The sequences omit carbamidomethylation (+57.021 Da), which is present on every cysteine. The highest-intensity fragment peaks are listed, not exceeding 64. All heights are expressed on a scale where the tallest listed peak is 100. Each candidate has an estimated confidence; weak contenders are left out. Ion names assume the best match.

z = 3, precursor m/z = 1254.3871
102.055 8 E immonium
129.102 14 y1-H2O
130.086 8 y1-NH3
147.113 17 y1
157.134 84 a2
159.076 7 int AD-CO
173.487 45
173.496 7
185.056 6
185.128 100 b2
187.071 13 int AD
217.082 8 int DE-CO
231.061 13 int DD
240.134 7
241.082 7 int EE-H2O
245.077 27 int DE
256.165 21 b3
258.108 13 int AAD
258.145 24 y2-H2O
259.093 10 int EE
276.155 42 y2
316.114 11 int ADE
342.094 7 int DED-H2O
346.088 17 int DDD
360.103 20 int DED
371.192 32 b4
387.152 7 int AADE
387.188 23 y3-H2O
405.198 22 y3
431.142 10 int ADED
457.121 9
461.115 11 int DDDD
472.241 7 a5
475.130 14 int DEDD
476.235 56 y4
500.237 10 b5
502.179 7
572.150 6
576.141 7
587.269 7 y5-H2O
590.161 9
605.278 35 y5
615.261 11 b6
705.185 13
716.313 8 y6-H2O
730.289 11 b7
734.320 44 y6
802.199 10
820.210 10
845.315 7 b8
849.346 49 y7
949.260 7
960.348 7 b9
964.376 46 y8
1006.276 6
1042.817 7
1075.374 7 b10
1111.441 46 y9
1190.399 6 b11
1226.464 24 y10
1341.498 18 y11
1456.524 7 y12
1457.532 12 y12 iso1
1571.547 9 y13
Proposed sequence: LAADEDDDDDDEEDDDEDDDDDDFDDEEAEEK and a calcium ion in place of two protons (+37.947 Da), position not fixed by the fragments
Confidence: probable

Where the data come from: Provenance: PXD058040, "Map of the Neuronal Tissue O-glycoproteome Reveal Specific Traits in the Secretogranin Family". Taxon: Homo sapiens. Experimental condition: strain: SH-SY5Y; material: conditioned culture medium (secretome); genotype: wild type; medium: serum-free RPMI. Digestion protease: trypsin. Setup: Orbitrap Fusion, HCD.